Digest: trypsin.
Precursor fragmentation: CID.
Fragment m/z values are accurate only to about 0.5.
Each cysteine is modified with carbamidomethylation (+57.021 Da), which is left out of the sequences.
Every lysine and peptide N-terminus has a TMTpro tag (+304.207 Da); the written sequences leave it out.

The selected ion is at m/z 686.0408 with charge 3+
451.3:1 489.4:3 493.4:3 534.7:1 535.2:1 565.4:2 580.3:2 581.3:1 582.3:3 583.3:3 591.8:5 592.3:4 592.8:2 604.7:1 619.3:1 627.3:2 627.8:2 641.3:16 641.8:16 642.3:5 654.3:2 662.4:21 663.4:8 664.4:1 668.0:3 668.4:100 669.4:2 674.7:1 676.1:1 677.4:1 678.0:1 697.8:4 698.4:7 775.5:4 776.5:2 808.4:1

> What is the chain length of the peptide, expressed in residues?
Length: 13 residues.

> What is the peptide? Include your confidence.
1. GGAHDYYNVLPNK	0.99

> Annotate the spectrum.
y3 = 662.4; b9++ = 641.8; y3 isotope = 663.4; b8++ = 591.8; y4 = 775.5; b4 = 627.3; y2 = 565.4; y4 isotope = 776.5

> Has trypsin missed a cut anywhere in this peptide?
None.